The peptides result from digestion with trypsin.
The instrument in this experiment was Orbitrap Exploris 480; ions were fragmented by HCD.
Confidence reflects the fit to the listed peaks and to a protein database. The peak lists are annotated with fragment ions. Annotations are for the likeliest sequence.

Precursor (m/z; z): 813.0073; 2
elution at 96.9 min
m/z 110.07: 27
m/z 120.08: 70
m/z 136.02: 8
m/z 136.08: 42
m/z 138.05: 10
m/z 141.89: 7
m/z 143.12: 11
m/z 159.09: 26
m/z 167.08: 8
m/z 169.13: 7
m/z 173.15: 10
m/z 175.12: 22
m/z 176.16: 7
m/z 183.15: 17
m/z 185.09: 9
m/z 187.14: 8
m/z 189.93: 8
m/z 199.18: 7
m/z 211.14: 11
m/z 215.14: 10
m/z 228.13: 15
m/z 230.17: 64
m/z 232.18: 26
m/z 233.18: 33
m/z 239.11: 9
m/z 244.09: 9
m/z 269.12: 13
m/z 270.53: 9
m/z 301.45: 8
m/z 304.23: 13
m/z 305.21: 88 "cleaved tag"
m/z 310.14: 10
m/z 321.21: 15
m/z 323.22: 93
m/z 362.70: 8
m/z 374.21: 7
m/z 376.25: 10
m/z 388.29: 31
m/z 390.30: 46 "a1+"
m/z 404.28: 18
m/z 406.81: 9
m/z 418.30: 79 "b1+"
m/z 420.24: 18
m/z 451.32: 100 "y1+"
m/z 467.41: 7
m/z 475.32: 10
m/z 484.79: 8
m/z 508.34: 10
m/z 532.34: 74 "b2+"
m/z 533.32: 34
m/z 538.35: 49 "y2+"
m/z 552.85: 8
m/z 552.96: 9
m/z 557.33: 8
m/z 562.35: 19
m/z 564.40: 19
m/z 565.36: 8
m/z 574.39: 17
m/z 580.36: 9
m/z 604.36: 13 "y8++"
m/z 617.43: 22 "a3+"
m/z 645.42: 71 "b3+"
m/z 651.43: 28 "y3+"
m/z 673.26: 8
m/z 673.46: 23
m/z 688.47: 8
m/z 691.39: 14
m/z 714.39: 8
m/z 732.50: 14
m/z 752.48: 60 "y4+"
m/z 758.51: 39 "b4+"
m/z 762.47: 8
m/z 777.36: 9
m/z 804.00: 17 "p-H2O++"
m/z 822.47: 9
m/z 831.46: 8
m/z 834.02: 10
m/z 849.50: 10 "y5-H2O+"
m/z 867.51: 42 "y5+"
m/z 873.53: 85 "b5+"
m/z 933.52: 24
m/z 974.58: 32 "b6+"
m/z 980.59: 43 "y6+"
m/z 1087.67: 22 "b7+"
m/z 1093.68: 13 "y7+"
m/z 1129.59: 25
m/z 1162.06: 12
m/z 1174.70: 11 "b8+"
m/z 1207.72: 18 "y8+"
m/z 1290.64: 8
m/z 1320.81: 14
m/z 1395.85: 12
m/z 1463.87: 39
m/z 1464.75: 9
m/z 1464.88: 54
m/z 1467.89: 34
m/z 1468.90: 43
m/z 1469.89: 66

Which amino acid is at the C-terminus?
Lysine, symbol K.

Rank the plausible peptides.
(tmtpro)-LNILDTLSK(tmtpro)
P(correct): 99%

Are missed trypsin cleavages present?
No missed sites.

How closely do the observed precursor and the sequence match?
Theoretical m/z = 813.0101, thus error = -3.4 ppm.

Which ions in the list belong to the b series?
b1, b2, b3, b4, b5, b6, b7 and b8.